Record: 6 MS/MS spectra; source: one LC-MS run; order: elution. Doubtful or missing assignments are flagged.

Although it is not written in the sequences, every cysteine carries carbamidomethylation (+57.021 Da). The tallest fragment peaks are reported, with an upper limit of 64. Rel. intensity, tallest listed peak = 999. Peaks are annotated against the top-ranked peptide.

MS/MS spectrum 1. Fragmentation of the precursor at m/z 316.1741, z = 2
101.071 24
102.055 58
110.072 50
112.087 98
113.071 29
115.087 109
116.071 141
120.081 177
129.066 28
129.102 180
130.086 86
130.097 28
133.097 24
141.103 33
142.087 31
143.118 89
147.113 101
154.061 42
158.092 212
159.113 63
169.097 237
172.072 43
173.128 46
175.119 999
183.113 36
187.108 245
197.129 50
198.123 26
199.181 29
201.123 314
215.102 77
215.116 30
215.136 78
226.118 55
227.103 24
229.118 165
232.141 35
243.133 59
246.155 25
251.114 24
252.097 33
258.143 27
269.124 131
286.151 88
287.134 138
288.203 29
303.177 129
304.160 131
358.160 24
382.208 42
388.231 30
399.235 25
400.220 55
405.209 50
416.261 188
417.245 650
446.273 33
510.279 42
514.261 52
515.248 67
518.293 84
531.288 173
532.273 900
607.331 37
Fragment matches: nothing assigned
Leading candidate: unknown

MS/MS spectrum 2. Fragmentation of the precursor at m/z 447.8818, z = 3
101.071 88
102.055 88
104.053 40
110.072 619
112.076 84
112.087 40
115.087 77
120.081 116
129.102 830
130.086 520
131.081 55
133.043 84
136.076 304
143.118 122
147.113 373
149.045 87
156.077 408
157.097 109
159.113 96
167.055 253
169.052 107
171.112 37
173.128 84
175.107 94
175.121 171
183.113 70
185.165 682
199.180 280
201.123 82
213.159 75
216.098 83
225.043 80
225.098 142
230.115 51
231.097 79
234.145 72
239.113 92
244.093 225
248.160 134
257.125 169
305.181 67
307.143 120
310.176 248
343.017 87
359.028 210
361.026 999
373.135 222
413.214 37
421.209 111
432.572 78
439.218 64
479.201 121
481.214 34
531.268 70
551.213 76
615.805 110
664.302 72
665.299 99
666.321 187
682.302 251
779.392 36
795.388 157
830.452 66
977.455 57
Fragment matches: nothing assigned
Leading candidate: unknown

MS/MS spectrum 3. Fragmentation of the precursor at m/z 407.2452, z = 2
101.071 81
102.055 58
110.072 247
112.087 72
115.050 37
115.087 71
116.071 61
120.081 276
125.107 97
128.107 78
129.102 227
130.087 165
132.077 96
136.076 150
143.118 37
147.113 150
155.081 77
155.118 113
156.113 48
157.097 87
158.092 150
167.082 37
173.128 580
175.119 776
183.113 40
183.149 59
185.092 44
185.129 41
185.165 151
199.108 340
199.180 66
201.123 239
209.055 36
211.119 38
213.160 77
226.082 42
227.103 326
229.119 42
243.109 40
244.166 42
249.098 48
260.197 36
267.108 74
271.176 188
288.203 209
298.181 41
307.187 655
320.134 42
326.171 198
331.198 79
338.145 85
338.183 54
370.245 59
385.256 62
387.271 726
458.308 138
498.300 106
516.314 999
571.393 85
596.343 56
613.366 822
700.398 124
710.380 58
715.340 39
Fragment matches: nothing assigned
Leading candidate: none found

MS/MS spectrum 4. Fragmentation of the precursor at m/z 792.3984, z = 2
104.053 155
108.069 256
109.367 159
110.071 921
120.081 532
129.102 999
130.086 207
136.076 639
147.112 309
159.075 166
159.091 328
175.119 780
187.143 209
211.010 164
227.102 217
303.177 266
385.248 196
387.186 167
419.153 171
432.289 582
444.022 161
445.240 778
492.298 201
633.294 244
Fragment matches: nothing assigned
Leading candidate: no peptide assigned

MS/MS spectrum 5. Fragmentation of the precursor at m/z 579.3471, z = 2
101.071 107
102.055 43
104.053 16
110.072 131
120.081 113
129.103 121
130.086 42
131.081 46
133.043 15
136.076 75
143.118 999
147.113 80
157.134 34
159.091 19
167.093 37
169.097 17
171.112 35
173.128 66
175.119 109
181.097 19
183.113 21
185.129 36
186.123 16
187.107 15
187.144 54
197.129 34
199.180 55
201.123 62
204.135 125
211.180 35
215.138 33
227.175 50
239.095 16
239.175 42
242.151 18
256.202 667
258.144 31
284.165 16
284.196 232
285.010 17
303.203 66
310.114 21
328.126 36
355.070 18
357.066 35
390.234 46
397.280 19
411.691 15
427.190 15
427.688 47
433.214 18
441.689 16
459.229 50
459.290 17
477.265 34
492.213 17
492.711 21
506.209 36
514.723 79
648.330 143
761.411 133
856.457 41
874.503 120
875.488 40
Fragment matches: nothing assigned
Leading candidate: no confident match

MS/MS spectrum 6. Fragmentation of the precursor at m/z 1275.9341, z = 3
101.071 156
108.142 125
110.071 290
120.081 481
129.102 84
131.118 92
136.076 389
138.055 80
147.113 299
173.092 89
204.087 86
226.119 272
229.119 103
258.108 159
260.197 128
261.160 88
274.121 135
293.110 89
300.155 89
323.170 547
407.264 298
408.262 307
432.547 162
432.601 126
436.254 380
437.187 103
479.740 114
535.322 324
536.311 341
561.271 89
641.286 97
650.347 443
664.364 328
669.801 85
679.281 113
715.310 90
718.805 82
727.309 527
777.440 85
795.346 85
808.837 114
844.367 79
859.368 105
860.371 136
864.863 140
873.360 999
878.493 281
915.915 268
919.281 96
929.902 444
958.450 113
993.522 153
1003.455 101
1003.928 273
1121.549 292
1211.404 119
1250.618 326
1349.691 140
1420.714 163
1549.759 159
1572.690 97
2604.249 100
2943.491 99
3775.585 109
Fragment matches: nothing assigned
Leading candidate: unassigned

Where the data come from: Sampled organism(s): Mus musculus. Proteins were subjected to digestion with trypsin. The data come from Q Exactive.